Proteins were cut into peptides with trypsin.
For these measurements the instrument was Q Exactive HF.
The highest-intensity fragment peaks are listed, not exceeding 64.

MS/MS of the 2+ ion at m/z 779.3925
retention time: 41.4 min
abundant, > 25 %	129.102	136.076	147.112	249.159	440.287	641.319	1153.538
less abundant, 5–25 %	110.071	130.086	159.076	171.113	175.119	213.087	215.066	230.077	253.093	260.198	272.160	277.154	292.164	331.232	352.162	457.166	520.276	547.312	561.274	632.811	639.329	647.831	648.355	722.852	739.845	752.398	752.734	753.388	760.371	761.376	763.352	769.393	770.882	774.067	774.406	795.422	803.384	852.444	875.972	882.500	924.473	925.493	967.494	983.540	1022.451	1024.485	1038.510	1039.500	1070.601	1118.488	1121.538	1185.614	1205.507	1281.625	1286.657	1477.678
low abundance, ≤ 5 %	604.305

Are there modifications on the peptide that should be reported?
No.

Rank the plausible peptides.
LYKDNEFTSEALK
Reliability: confident, 99%

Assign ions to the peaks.
129.10	y1-18
130.09	y1-17
136.08	immonium Y
147.11	y1
230.08	internal DN
249.16	a2
260.20	y2
277.15	b2
292.16	internal YK
331.23	y3
520.28	b4
547.31	y5
632.81	y11-17(2+)
641.32	y11(2+)
648.36	y6
722.85	y12(2+)
763.35	b6
770.88	p-17(2+)
795.42	y7
924.47	y8
1038.51	y9
1153.54	y10
1281.63	y11

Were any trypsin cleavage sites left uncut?
No cut occurred after K3, so the count is 1.

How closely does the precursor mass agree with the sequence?
Since the calculated m/z is 779.3934, the error works out to -1.1 ppm.

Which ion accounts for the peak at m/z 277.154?
m/z 277.154 represents b2, namely the first 2 residues (LY), charge 1+.